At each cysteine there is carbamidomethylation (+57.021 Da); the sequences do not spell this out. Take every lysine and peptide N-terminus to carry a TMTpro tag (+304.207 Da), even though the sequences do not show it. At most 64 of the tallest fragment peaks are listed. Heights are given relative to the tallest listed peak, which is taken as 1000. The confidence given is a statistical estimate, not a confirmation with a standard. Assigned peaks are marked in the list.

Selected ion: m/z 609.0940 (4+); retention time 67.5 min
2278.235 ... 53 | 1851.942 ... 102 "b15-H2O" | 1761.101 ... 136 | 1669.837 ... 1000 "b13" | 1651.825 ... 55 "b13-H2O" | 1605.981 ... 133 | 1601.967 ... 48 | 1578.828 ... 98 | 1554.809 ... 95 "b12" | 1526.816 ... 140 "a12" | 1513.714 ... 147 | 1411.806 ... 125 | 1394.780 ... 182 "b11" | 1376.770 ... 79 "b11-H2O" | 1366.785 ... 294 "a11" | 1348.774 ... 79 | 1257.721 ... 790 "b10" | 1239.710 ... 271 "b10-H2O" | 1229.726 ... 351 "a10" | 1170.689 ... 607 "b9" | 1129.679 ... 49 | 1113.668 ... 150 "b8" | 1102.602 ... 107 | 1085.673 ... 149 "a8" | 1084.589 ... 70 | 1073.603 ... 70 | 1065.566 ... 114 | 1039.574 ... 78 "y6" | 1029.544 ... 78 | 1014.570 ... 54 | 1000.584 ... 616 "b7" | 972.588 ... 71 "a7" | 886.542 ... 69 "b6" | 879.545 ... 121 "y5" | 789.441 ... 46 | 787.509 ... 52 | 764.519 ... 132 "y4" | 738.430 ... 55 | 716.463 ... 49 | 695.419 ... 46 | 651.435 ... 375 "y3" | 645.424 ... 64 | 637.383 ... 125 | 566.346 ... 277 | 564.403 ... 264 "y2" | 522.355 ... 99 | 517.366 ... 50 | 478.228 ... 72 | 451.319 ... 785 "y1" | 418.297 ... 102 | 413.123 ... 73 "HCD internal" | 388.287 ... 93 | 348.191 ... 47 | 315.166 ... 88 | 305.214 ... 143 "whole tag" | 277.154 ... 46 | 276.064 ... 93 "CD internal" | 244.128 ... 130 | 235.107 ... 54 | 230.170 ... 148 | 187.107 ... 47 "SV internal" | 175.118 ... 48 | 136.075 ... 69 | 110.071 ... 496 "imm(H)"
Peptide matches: {"RAPSVANIGSHCDLSLK": 0.99}
Modifications: only the fixed ones
Monoisotopic mass: 2432.3455 Da
Mass error: +0.6 ppm
Intensity explained: 71%
Protein: Filamin-A (Flna, Q8BTM8)
Location: 2149-2165
Measured neutral mass: 2432.347 Da
Residues the ladder does not order: R1-A6

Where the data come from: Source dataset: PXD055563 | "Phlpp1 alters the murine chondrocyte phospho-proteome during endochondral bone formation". Biological source: Mus musculus. Sample conditions: material: chondrocytes; extract: total protein (unenriched); fraction: 10. Enzyme used for proteolysis: trypsin. Run on Orbitrap Fusion Lumos.